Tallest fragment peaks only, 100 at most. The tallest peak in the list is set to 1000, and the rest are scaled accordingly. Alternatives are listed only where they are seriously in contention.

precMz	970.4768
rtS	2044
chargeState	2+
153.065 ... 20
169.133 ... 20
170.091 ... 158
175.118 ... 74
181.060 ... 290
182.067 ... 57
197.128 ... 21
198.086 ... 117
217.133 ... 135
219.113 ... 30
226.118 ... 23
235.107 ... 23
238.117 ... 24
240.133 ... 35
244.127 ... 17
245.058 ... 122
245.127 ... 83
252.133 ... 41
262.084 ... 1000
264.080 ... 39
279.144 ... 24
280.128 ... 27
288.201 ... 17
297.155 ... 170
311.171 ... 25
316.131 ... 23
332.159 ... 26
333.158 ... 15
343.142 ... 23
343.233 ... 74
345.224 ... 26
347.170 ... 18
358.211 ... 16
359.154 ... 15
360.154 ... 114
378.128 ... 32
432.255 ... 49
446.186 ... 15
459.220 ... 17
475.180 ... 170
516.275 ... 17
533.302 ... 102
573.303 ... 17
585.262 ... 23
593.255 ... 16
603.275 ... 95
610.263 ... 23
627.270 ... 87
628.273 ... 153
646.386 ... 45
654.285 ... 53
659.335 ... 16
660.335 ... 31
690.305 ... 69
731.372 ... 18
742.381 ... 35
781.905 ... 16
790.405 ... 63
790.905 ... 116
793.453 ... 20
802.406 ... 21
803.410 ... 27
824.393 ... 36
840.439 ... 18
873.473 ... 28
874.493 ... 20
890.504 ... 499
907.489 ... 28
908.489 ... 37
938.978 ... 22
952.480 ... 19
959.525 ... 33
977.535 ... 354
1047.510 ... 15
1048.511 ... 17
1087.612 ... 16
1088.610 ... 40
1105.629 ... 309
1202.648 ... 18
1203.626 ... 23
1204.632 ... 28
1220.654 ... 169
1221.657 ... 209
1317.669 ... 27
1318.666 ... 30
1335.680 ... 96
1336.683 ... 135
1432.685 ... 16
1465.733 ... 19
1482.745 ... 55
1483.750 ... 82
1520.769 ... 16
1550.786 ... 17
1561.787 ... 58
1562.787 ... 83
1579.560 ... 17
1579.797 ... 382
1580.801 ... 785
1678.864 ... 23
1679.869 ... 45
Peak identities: internal-VP-CO (169.133); y1 (175.118); internal-VP (197.128); b2-CH4SO (198.086); internal-PF-CO (217.133); internal-DK (244.127); b2-NH3 (245.058); internal-PF (245.127); b2 (262.084); y2 (288.201); b3-CH4SO (297.155); internal-SPF (332.159); a3 (333.158); b3-H2O (343.142); y3 (345.224); internal-PFI (358.211); internal-DDK (359.154); internal-PFD (360.154); internal-FDD (378.128); y4 (432.255); internal-DDKS (446.186); internal-VPFD (459.220); internal-PFDD (475.180); y5-NH3 (516.275); y5 (533.302); internal-PFDDK (603.275); y6 (646.386); y12-H2O++ (659.335); internal-PFDDKS (690.305); y14++ (790.405); y14++ 13C (790.905); y7 (793.453); y8-NH3 (873.473); y8 (890.504); y9-H2O (959.525); y9 (977.535); y10-H2O (1087.612); y10-NH3 (1088.610); y10 (1105.629); y11-H2O (1202.648); y11-NH3 (1203.626); y11-NH3 13C (1204.632); y11 (1220.654); y11 13C (1221.657); y12-H2O (1317.669); y12-NH3 (1318.666); y12 (1335.680); y12 13C (1336.683); y13-NH3 (1465.733); y13 (1482.745); y13 13C (1483.750); y14-H2O (1561.787); y14-NH3 (1562.787); y14 (1579.797); y15 (1678.864); y15 13C (1679.869)
Match: NM[Oxidation]VPFDDKSPFITSGIR [0.99]
Modified residues: oxidation on M2 | Formula: C86H134N22O27S | Matched intensity: 69% | Bonds covered: 15 of 16 | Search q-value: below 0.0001 | Source protein: Serine hydroxymethyltransferase (glyA, A5FEF4) | Position in protein: 353-369 | Protein's organism: Flavobacterium johnsoniae | Order not fixed by the main ion series: N1-M2

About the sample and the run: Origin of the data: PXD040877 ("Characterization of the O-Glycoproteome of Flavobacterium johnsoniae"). Species of origin: Flavobacterium johnsoniae UW101. Recorded for this sample: strain: UW101; material: soluble fraction; extract: SDS-PAGE gel bands, trypsin digest. Protein cleavage by trypsin. The spectra were recorded on Orbitrap Fusion Lumos.